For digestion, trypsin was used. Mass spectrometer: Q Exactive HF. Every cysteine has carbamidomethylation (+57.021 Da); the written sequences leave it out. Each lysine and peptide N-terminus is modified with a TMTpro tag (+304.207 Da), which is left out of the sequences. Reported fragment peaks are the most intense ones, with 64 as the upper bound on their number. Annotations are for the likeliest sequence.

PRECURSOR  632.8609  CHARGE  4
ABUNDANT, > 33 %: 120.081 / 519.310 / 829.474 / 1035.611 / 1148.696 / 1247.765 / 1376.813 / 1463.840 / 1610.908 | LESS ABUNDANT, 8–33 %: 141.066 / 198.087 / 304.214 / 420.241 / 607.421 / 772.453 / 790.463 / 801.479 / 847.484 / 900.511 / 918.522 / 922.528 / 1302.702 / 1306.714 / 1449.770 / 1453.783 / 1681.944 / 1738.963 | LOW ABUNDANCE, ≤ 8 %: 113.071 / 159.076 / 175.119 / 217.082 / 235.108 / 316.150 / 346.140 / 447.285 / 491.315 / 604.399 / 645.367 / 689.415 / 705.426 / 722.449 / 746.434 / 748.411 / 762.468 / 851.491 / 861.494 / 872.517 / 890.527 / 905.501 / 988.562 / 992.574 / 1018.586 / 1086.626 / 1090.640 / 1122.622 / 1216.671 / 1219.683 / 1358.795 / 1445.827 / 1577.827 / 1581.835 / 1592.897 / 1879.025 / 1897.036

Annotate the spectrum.
* 120.081 = F immonium
* 141.066 = internal-GT-H2O
* 159.076 = internal-GT
* 175.119 = y1
* 217.082 = internal-SE
* 235.108 = internal-FS
* 304.214 = y2++
* 316.150 = internal-SEV
* 420.241 = b1
* 491.315 = a2
* 519.310 = b2
* 604.399 = a3
* 607.421 = y2
* 689.415 = b4
* 705.426 = y3-NH3
* 722.449 = y3
* 762.468 = a5
* 772.453 = b5-H2O
* 790.463 = b5
* 829.474 = b6-H2O
* 847.484 = b6
* 851.491 = y4
* 890.527 = a7
* 900.511 = b7-H2O
* 905.501 = y5-NH3
* 918.522 = b7
* 922.528 = y5
* 1018.586 = y6-NH3
* 1035.611 = y6
* 1148.696 = y7
* 1247.765 = y8
* 1358.795 = y9-H2O
* 1376.813 = y9
* 1445.827 = y10-H2O
* 1463.840 = y10
* 1592.897 = y11-H2O
* 1610.908 = y11
* 1681.944 = y12
* 1738.963 = y13
* 1879.025 = y15-H2O
* 1897.036 = y15

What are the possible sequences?
DVLGTGAFSEVILAEDKR
Reliability: 99%

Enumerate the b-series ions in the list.
b1, b2, b4, b5, b6 and b7.

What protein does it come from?
Calcium/calmodulin-dependent protein kinase type 1 (Camk1, Q63450), residues 24 to 41.

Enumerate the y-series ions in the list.
y1, y2, y3, y4, y5, y6, y7, y8, y9, y10, y11, y12, y13 and y15.

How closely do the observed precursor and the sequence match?
Error +0.1 ppm vs. calculated m/z 632.8609.